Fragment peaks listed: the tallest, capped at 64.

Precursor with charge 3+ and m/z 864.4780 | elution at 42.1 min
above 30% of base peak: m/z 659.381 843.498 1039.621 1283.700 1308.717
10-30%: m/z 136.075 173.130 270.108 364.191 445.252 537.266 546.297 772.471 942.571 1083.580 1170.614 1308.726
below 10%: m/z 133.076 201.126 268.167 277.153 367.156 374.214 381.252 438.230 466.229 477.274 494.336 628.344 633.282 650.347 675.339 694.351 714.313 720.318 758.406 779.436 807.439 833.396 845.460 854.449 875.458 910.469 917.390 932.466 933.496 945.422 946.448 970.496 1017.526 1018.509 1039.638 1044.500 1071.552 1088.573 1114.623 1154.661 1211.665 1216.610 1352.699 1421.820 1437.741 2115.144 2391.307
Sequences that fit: {"SLYLNTELHVIPGDPVALITAQAR": "99%"}
Formula: C117H191N31O35; Monoisotopic mass: 2590.4119 Da; Intensity explained: 72%; Backbone bonds with an ion: 16 of 23; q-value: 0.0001; Source protein: Pectinesterase (CEY00_Acc02758, A0A2R6RR27); Protein's organism: Actinidia chinensis; Precursor neutral mass: 2590.412 Da; Order taken from the database: S1-L2, N5-H9, Q22-R24
Marked peaks:
ion	m/z
y3	374.214
y4	445.252
y5	546.297
y6	659.381
y7	772.471
y8	843.498
y9	942.571
y10	1039.621
y11	1154.661
y12	1211.665
y13	1308.726
y14	1421.820
y20	2115.144
y21^2+	1114.623
y22	2391.307
b2	201.126
b3	364.191
b4	477.274
b9	1071.552
b10	1170.614
b11	1283.700
b17^2+	910.469
b6-NH3	675.339
a2	173.130
internal-IPG	268.167
internal-PGD	270.108
internal-LY	277.153
internal-PVAL	381.252
internal-PGDPV	466.229
internal-PVALI	494.336
internal-PGDPVA	537.266
imm Y	136.075

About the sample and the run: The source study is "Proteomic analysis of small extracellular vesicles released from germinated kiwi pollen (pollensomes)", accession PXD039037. The origin of the sample is Actinidia chinensis. Extracellular vesicles (pollensomes) were isolated from the medium of kiwi pollen germinated in vitro and profiled by proteomics. The aim was to characterise the vesicle proteome and its markers such as ALIX homolog. Experimental condition: material: extracellular vesicles from pollen; treatment: germinated pollen; medium: germination medium (10% sucrose, boric acid, calcium nitrate). Protease for the digest: trypsin. Source instrument: TripleTOF 6600.